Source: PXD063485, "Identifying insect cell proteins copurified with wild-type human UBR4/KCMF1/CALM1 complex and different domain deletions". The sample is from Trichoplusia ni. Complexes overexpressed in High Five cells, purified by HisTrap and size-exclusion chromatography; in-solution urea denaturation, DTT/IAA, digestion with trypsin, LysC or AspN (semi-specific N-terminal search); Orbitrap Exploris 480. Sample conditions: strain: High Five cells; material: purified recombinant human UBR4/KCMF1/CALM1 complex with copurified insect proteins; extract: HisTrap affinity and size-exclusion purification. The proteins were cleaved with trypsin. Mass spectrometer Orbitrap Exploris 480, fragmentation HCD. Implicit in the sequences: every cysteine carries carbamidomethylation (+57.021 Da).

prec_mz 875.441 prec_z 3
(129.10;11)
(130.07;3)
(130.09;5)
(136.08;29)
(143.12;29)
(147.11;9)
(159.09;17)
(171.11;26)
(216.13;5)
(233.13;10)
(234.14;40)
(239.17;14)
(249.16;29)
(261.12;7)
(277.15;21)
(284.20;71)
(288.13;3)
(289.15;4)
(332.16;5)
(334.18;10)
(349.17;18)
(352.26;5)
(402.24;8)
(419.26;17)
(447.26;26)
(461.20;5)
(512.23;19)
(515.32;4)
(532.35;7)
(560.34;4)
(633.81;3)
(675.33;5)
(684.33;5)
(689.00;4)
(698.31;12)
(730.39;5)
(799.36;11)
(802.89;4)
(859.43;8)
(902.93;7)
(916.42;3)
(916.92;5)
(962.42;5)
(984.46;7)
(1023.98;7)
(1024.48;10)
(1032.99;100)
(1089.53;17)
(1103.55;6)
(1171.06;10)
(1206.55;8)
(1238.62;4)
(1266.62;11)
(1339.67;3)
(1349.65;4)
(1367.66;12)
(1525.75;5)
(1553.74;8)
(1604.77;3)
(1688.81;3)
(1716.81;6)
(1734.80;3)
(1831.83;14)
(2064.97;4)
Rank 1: GLLYIPYAELREPFYTWYDSK - confident
Chemical formula: C128H178N26O34
Monoisotopic mass: 2623.2999 Da
Protein match: Digestive cysteine proteinase 2 (LOC113494464, A0A7E5VJZ2)
Species: Trichoplusia ni
Order not shown by the fragments: G1-L2, A8-E9, L10-E12, P13-F14
Assigned peaks: 129.10 = y1-H2O | 130.09 = y1-NH3 | 136.08 = imm(Y) | 143.12 = a2 | 147.11 = y1 | 159.09 = imm(W) | 171.11 = b2 | 216.13 = y2-H2O | 233.13 = int. PY-CO | 234.14 = y2 | 249.16 = int. LY-CO | 261.12 = int. PY | 277.15 = int. LY | 284.20 = b3 | 288.13 = int. TW | 332.16 = int. PYA | 349.17 = y3 | 419.26 = a4 | 447.26 = b4 | 461.20 = int. PYAE | 512.23 = y4 | 532.35 = a5 | 560.34 = b5 | 698.31 = y5 | 730.39 = int. PYAELR | 799.36 = y6 | 802.89 = y12²⁺ | 902.93 = y14²⁺ | 962.42 = y7 | 984.46 = y15²⁺ | 1023.98 = y16-H2O²⁺ | 1024.48 = y16-NH3²⁺ | 1032.99 = y16²⁺ | 1089.53 = y17²⁺ | 1171.06 = y18²⁺ | 1206.55 = y9 | 1604.77 = y12 | 2064.97 = y16